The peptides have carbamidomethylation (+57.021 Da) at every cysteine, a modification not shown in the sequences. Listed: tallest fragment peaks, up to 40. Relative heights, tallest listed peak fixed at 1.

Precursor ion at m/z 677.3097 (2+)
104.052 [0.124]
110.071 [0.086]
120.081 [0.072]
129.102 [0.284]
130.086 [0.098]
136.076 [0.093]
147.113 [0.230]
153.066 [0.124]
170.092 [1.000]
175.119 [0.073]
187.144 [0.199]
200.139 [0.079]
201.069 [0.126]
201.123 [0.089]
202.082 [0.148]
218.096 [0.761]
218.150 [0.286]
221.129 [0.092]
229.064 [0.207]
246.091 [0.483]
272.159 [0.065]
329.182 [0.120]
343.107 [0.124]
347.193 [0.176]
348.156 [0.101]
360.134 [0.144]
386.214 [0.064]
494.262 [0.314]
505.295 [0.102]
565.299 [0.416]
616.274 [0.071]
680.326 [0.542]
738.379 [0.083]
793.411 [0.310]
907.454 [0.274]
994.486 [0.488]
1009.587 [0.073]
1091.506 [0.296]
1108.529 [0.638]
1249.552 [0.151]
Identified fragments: 147.113 -> y_1, 218.150 -> y_2, 347.193 -> y_3, 494.262 -> y_4, 565.299 -> y_5, 680.326 -> y_6, 793.411 -> y_7, 907.454 -> y_8, 994.486 -> y_9, 1108.529 -> y_10, 246.091 -> b_2, 360.134 -> b_3, 129.102 -> y_1-H2O, 130.086 -> y_1-NH3, 200.139 -> y_2-H2O, 201.123 -> y_2-NH3, 329.182 -> y_3-H2O, 1091.506 -> y_10-NH3, 229.064 -> b_2-NH3, 343.107 -> b_3-NH3, 218.096 -> a_2, 202.082 -> internal NS, 348.156 -> internal AFE, 104.052 -> M immonium, 120.081 -> F immonium
Leading candidate: NMNSNLDAFEAK
Confidence: 99%
Modifications: none | Monoisotopic mass: 1352.6031 Da | Error: +1.3 ppm | Matched intensity: 74% | Cleavages seen: 10 of 11 | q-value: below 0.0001 | Protein match: Uncharacterized protein (CUB97_09340, A0A2M8MB08) | Taxon: Prevotella intermedia | Residues whose order the peaks leave open: N1-M2

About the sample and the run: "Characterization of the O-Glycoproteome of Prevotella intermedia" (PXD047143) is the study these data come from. In terms of species, the sample is from Prevotella intermedia ATCC 25611 = DSM 20706. Recorded for this sample: strain: ATCC 25611. Proteolysis: trypsin. Spectra from Orbitrap Fusion Lumos.